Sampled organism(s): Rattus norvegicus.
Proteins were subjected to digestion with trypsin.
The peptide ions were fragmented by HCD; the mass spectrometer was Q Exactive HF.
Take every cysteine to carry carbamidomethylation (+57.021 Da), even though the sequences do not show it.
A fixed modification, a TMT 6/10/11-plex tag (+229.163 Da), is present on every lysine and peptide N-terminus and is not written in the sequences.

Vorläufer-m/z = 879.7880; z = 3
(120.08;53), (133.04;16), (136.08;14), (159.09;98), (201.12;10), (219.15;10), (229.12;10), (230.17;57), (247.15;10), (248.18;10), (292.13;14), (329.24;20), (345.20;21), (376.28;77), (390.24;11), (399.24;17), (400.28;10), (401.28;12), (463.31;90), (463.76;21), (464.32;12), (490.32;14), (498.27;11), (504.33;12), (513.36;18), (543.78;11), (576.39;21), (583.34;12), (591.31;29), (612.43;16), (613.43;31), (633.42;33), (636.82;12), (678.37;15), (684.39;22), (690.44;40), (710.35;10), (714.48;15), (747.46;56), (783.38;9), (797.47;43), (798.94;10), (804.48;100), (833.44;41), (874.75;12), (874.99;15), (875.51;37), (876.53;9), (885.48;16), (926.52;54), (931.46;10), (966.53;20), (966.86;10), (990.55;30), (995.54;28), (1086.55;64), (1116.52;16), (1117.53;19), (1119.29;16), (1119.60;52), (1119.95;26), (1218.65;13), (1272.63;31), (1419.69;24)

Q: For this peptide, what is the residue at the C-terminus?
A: That is lysine (K).

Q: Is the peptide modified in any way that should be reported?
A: The answer is no.

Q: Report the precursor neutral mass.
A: 2636.342 Da, i.e. (m/z − 1.00728) × 3.

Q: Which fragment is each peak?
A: 376.28 [y1 +K], 463.31 [y2 +S], 576.39 [y3 +L], 633.42 [y4 +G], 690.44 [y5 +G], 747.46 [y6 +G], 804.48 [y7 +G], 875.51 [y8 +A], 990.55 [y9 +D], 1218.65 [y11 +VE], 583.34 [b4], 684.39 [b5 +T], 797.47 [b6 +I], 926.52 [b7 +E], 1086.55 [b8 +C], 1272.63 [b9 +W], 1419.69 [b10 +F], 201.12 [int LS], 219.15 [int FV-CO], 229.12 [int VE], 247.15 [int FV], 120.08 [imm(F)], 133.04 [imm(C(cam))], 159.09 [imm(W)], 230.17 [whole tag]

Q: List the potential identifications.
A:
#1 AGPQTIECWFVEDAGGGGLSK, 0.99

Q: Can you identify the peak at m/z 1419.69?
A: The signal at m/z 1419.69 corresponds to b10, namely the first 10 residues (AGPQTIECWF), charge 1+.

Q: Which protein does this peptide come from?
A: TAP binding protein (Tapbp, A0ABK0LGP5), residues 72 to 92.

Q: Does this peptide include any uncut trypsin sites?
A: None were missed.

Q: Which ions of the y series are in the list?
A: y1, y2, y3, y4, y5, y6, y7, y8, y9 and y11.